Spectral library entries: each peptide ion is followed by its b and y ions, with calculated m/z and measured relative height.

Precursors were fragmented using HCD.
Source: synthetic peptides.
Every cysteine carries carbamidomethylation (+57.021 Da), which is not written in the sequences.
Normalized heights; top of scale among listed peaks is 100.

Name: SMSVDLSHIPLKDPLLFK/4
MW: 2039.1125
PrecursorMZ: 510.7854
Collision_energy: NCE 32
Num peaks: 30
147.113 23 y1
219.080 53 b2
294.181 41 y2
306.112 8 b3
309.205 19 y5²⁺
366.718 3 y6²⁺
407.265 19 y3
430.766 6 y7²⁺
440.939 2 y11³⁺
469.950 2 y12³⁺
507.645 4 y13³⁺
520.349 5 y4
535.834 32 y9²⁺
545.987 11 y14³⁺
579.010 9 y15³⁺
592.376 8 y10²⁺
608.021 13 y16³⁺
617.402 100 y5
660.906 7 y11²⁺
704.422 23 y12²⁺
732.429 22 y6
760.964 16 y13²⁺
818.477 85 y14²⁺
857.382 1 b8
860.524 13 y7
868.011 5 y15²⁺
911.527 2 y16²⁺
973.608 4 y8
1070.661 78 y9
1183.745 7 y10

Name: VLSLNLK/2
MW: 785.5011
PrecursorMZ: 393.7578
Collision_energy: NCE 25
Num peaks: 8
147.113 1 y1
213.160 16 b2
260.197 3 y2
344.224 2 y6²⁺
374.240 5 y3
487.324 4 y4
574.356 100 y5
687.440 29 y6

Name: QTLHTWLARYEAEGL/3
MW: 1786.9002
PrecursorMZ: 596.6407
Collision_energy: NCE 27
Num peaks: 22
132.102 75 y1
189.123 100 y2
230.114 5 b2
318.166 4 y3
343.198 2 b3
384.195 3 b6²⁺
389.203 3 y4
480.257 6 b4
581.304 4 b5
635.838 4 b10²⁺
700.359 21 b11²⁺
723.362 2 y12²⁺
735.878 33 b12²⁺
767.383 6 b6
779.904 3 y13²⁺
800.399 61 b13²⁺
828.910 54 b14²⁺
837.410 2 y7
880.468 2 b7
908.447 9 y8
1021.531 8 y9
1207.611 2 y10

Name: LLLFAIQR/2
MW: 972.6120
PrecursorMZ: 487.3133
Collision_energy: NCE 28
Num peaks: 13
175.119 3 y1
227.175 56 b2
303.178 4 y2
317.687 2 y5²⁺
340.259 11 b3
374.229 10 y6²⁺
416.262 10 y3
430.771 1 y7²⁺
487.299 44 y4
558.365 1 b5
634.367 65 y5
747.451 100 y6
860.535 11 y7

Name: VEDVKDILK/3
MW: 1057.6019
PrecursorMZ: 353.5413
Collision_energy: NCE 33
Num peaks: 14
147.113 100 y1
229.118 34 b2
260.197 40 y2
308.705 4 y5²⁺
344.145 17 b3
358.239 17 y6²⁺
373.281 20 y3
415.753 10 y7²⁺
480.274 5 y8²⁺
488.308 44 y4
616.403 50 y5
686.336 4 b6
715.471 13 y6
830.498 5 y7

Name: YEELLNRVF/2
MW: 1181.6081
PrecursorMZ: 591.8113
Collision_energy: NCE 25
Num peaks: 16
166.086 13 y1
265.155 7 y2
293.113 64 b2
421.256 8 y3
422.156 39 b3
445.758 3 y7²⁺
459.738 24 b7²⁺
509.272 13 b8²⁺
510.280 2 y8²⁺
535.299 36 y4
648.383 54 y5
761.467 37 y6
890.509 100 y7
918.468 12 b7
1017.536 10 b8
1019.552 15 y8